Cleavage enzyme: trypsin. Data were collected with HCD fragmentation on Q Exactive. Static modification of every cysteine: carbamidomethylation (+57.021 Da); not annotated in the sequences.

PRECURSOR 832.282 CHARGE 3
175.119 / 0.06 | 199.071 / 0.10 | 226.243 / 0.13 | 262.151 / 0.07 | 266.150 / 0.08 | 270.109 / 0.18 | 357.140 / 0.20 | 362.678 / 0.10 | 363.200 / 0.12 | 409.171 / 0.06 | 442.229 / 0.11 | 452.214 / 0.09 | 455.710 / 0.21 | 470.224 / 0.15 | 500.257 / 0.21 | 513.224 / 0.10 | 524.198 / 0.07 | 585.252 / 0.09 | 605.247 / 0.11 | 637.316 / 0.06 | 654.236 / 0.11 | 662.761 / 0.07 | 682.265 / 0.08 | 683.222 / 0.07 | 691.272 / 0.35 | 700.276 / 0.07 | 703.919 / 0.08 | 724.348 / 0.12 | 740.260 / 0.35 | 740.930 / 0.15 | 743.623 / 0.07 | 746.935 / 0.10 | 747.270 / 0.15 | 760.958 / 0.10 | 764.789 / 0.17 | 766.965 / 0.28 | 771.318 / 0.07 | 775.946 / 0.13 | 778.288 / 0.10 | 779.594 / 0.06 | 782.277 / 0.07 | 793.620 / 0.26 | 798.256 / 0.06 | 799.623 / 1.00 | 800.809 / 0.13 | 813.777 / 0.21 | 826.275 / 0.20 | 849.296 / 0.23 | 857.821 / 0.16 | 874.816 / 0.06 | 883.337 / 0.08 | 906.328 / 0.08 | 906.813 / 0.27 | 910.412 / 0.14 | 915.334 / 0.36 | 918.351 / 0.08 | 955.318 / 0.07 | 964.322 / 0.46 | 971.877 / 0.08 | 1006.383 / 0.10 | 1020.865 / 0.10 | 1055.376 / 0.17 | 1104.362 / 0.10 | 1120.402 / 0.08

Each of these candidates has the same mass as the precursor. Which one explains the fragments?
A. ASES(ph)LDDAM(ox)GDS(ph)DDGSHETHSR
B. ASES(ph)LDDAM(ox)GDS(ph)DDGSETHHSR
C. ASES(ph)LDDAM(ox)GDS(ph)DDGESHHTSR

Choose C, ASES(ph)LDDAM(ox)GDS(ph)DDGESHHTSR. Matched b and y ions stand at 16 for A, 16 for B and 20 for C.

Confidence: very likely
Fragment annotation:
y1: 175.12
y2: 262.15
b3-H2O: 270.11
b4-H3PO4: 357.14
y6(2+): 362.68
y3: 363.20
y8(2+): 455.71
b5-H3PO4: 470.22
y4: 500.26
y9(2+): 513.22
b6-H3PO4: 585.25
y11-H3PO4(2+): 605.25
y5: 637.32
y11(2+): 654.24
y12-H3PO4(2+): 662.76
b6: 683.22
y13-H3PO4(2+): 691.27
b7-H3PO4: 700.28
y6: 724.35
y13(2+): 740.26
y14-H3PO4(2+): 764.79
b8-H3PO4: 771.32
y20(3+): 779.59
b7: 798.26
precursor-H3PO4(3+): 799.62
y14(2+): 813.78
precursor-H2O(3+): 826.28
y15(2+): 849.30
y16-H3PO4(2+): 857.82
y16-CH4SO(2+): 874.82
y16(2+): 906.81
y8: 910.41
y17-H3PO4(2+): 915.33
b9-H3PO4: 918.35
y17-H2O(2+): 955.32
y17(2+): 964.32
y18-H3PO4(2+): 971.88
y18(2+): 1020.87
y19-H3PO4(2+): 1055.38
y19(2+): 1104.36